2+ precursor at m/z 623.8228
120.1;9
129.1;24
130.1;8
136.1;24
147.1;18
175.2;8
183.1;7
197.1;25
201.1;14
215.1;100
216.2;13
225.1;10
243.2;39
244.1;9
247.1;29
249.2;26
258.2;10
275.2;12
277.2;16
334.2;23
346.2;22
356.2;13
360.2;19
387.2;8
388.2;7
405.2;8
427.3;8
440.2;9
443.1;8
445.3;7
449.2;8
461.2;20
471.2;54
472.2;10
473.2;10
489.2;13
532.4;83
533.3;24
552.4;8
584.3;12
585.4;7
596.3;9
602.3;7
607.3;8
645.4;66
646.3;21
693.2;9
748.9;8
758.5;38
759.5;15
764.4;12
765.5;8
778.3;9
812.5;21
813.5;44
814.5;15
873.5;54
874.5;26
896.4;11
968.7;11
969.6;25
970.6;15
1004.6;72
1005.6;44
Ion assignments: 147.1 y1+ +K | 275.2 y2+ +Q | 461.2 y4+ +DA | 532.4 y5+ +A | 645.4 y6+ +I | 758.5 y7+ +L | 873.5 y8+ +D | 1004.6 y9+ +M | 243.2 b2+ +EI | 489.2 b4+ +MD | 602.3 b5+ +L | 225.1 b2-H2O+ | 356.2 b3-H2O+ | 471.2 b4-H2O+ | 584.3 b5-H2O+ | 215.1 a2+ | 346.2 a3+ or y3+ | 472.2 b4-H2O+ iso1 | 533.3 y5+ iso1 | 646.3 y6+ iso1 | 759.5 y7+ iso1 | 874.5 y8+ iso1 | 1005.6 y9+ iso1
Matches: {"EIMDLIADAQK": "very high"}
Modified residues: none
Elemental formula: C53H91N13O19S
Theoretical neutral mass: 1245.6275 Da
Residues the ladder does not order: E1-I2, D8-A9

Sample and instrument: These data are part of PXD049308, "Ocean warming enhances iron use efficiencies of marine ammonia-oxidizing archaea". Derived from Nitrosopumilus maritimus SCM1. Sample conditions: strain: SCM1; material: whole cells; medium: trace metal clean medium with 1 mM ammonia. Enzymatic digestion was performed using trypsin. Instrument for these spectra: Orbitrap Fusion. Low-resolution MS/MS; allow 0.5 m/z on fragment masses.